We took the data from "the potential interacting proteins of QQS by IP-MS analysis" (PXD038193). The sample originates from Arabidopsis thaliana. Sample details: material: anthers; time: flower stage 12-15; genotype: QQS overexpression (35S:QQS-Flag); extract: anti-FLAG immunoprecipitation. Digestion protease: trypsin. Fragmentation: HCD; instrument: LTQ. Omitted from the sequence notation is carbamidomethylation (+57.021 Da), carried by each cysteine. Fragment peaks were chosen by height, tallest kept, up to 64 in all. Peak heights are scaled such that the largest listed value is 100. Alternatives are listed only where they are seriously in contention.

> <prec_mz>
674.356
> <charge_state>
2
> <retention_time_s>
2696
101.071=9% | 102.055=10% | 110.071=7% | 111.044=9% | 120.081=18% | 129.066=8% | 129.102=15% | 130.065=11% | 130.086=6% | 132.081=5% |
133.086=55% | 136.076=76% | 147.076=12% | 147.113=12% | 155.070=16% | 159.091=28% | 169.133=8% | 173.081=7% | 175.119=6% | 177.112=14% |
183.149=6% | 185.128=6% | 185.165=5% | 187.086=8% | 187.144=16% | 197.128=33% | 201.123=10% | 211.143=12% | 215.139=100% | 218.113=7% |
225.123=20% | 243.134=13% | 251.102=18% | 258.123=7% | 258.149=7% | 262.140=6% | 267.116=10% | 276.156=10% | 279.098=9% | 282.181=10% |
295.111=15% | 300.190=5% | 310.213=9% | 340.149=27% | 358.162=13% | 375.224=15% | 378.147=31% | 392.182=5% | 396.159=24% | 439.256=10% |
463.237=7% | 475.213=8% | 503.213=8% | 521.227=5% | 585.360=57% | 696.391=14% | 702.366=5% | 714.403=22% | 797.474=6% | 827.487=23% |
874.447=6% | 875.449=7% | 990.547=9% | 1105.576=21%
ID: EIDYLEPLVEK - 99%
Modified residues: none | Monoisotopic mass: 1346.6969 Da | Cleavages seen: 8 of 10 | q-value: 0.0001 | Precursor neutral mass: 1346.697 Da
Ions assigned: 147.113 y_1+; 276.156 y_2+; 375.224 y_3+; 585.360 y_5+; 714.403 y_6+; 827.487 y_7+; 990.547 y_8+; 1105.576 y_9+; 243.134 b_2+; 358.162 b_3+; 521.227 b_4+; 129.102 y_1-H2O+; 130.086 y_1-NH3+; 696.391 y_6-H2O+; 225.123 b_2-H2O+; 340.149 b_3-H2O+; 503.213 b_4-H2O+; 102.055 a_1+; 215.139 a_2+; 183.149 int. PL-CO; 211.143 int. PL; 251.102 int. DY-CO; 279.098 int. DY; 310.213 int. PLV; 392.182 int. IDY; 439.256 int. EPLV; 136.076 imm Y